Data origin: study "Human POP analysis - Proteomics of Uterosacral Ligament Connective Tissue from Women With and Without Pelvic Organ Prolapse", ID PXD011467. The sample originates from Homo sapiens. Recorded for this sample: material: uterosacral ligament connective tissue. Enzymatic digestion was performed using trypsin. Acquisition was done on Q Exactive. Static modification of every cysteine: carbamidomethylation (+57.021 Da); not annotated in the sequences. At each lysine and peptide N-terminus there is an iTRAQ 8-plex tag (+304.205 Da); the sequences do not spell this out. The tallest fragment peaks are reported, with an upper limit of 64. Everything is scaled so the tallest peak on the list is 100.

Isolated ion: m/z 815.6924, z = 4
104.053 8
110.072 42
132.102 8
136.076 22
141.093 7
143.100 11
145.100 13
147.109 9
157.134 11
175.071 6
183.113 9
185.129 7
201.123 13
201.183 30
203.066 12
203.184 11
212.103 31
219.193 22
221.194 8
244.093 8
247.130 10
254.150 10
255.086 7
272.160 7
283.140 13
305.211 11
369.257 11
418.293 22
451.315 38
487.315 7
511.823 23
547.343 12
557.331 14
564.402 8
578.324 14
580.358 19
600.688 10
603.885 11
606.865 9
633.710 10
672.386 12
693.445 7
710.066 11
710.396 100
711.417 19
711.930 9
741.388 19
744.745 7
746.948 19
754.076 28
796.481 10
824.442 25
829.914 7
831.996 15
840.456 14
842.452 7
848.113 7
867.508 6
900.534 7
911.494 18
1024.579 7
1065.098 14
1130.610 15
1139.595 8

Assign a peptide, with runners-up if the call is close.
KVADALTNAVAHVDDMPNALSALSDL
Conf.: 99%

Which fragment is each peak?
imm M = 104.053; imm H = 110.072; y1 = 132.102; int(AL-CO) = 157.134; int(SD-CO) = 175.071; int(LS-H2O) = 183.113; int(AL) = 185.129; int(LS) = 201.123; int(SD) = 203.066; int(PN) = 212.103; y2 = 247.130; int(ALS-H2O) = 254.150; int(ALS) = 272.160; int(PNA) = 283.140; intact tag = 305.211; b1++ = 369.257; b4++ = 511.823; b5++ = 547.343; b12+++ = 600.688; b6++ = 603.885; b13+++ = 633.710; b15+++ = 710.396; b9++ = 746.948; b16+++ = 754.076; b10++ = 796.481; b18+++ = 824.442; b11++ = 831.996; b19+++ = 848.113; b12++ = 900.534; b15++ = 1065.098; b16++ = 1130.610